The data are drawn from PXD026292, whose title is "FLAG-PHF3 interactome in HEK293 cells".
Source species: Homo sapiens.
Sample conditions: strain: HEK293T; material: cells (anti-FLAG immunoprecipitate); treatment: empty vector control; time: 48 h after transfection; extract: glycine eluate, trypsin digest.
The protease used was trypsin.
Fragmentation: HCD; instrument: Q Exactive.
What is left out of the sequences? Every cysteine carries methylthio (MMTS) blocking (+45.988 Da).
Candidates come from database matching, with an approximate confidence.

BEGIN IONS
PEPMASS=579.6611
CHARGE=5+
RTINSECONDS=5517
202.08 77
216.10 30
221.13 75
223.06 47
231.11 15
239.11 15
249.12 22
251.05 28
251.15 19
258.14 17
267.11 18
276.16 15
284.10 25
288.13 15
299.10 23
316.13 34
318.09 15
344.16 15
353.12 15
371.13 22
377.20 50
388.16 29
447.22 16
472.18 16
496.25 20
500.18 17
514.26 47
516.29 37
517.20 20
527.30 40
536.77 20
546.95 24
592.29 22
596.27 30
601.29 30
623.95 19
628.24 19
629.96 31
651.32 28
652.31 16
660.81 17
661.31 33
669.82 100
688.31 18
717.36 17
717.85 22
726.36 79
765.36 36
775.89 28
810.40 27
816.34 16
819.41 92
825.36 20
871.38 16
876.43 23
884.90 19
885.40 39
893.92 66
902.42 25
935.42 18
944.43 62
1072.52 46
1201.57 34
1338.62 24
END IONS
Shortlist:
#1 SNWEAGNTFTCSVLHEGLHNHHTEK - high, 99%
Modified residues: only the fixed ones; Molecular formula: C123H180N38O40S2; Theoretical neutral mass: 2893.2660 Da; Explained intensity: 75%; Bond coverage: 17 of 24; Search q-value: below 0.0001; Neutral mass: 2893.269 Da
Fragment assignments:
276.16  y2+
377.20  y3+
514.26  y4+
651.32  y5+
765.36  y6+
902.42  y7+
1072.52  y9+
536.77  y9++
1201.57  y10+
601.29  y10++
1338.62  y11+
669.82  y11++
726.36  y12++
775.89  y13++
819.41  y14++
893.92  y15++
596.27  y15+++
944.43  y16++
629.96  y16+++
202.08  b2+
388.16  b3+
517.20  b4+
258.14  y2-H2O+
496.25  y4-H2O+
249.12  y4-NH3++
885.40  y7-NH3+
660.81  y11-H2O++
661.31  y11-NH3++
717.36  y12-H2O++
717.85  y12-NH3++
810.40  y14-H2O++
884.90  y15-H2O++
935.42  y16-H2O++
371.13  b3-NH3+
500.18  b4-NH3+
628.24  b6-NH3+
223.06  internal-TC-CO
239.11  internal-HT
251.05  internal-TC
251.15  internal-LH
267.11  internal-HE
288.13  internal-WE-CO
316.13  internal-WE
344.16  internal-AGNT